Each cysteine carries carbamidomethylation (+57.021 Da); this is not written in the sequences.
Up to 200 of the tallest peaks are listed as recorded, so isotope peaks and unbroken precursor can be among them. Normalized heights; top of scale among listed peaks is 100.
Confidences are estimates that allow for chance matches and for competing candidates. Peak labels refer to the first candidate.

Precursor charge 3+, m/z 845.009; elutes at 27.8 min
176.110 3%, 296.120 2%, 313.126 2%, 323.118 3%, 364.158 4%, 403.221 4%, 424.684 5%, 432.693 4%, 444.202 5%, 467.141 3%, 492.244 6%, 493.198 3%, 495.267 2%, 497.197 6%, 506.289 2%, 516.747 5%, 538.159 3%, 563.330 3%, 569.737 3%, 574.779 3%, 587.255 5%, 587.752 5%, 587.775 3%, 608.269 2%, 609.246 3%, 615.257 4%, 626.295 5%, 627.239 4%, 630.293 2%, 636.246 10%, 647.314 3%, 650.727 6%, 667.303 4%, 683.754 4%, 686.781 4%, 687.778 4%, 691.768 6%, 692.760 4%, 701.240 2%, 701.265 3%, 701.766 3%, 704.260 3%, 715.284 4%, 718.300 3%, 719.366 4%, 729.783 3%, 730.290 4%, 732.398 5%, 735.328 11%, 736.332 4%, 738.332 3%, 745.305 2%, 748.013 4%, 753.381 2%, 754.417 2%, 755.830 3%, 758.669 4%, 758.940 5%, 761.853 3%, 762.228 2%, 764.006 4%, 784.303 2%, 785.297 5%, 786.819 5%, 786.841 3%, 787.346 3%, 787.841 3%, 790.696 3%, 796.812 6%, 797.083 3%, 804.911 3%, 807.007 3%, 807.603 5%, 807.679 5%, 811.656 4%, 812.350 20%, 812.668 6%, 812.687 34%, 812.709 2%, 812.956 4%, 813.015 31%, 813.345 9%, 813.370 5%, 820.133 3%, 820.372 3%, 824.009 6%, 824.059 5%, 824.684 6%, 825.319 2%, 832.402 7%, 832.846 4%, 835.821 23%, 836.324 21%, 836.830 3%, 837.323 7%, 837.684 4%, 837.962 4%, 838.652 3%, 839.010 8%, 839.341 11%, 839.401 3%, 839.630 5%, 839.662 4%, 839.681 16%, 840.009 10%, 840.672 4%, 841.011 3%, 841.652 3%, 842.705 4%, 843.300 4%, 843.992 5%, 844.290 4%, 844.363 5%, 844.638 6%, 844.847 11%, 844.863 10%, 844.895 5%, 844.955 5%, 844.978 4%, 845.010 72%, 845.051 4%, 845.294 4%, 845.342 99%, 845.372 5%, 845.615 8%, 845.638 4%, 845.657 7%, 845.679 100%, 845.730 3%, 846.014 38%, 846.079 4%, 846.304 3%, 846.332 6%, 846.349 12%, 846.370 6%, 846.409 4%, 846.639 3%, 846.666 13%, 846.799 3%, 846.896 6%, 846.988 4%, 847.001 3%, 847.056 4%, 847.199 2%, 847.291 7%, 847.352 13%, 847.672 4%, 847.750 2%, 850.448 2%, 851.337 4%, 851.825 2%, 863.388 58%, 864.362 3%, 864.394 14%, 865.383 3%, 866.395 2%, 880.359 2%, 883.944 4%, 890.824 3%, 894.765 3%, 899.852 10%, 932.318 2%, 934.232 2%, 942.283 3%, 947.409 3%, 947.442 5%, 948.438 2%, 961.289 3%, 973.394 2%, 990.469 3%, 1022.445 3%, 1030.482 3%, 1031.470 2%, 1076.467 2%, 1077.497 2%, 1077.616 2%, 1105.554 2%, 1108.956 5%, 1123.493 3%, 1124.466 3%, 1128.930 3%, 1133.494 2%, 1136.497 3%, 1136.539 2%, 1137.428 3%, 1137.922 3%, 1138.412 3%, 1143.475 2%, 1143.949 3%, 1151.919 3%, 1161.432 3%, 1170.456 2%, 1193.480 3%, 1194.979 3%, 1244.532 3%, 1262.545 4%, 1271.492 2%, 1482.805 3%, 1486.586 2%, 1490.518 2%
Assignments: 832.402 = y8; 1076.467 = y10; 1133.494 = y11; 1262.545 = y12; 835.821 = y16++; 899.852 = y17++; 1193.480 = y22++; 492.244 = b4; 735.328 = b6; 863.388 = b7; 1271.492 = b11; 636.246 = b11++; 1137.428 = b21++; 1244.532 = y12-H2O; 786.841 = y16-H3PO4++; 718.300 = b6-NH3; 587.255 = b11-H3PO4++; 627.239 = b11-H2O++; 691.768 = b12-H2O++; 785.297 = b14-NH3++; 812.350 = p-H3PO4+++; 839.010 = p-H2O+++; 845.010 = p+++; 587.752 = b11-H3PO4++ 13C; 736.332 = b6 13C; 787.346 = y16-H3PO4++ 13C; 787.841 = y16-H3PO4++ 13C2; 812.687 = p-H3PO4+++ 13C; 813.015 = p-H3PO4+++ 13C2; 813.345 = p-H3PO4+++ 13C3; 836.324 = y16++ 13C; 836.830 = y16++ 13C2; 839.341 = p-H2O+++ 13C; 845.342 = p+++ 13C; 864.394 = b7 13C; 1137.922 = b21++ 13C
Leading candidate: FTDKDQQPS[Phospho]GSEGEDDDAEAALK
Estimated confidence: 0.45
Runners-up: FTDKDQQPSGS[Phospho]EGEDDDAEAALK (confidence 0.45)
Source protein: THUMP domain-containing protein 1 (THUMPD1, Q9NXG2)
Taxon: Homo sapiens

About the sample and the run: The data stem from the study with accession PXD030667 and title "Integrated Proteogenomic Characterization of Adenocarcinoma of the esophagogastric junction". Material from Homo sapiens was analysed. Protease used: trypsin. The mass spectrometer was autoflex.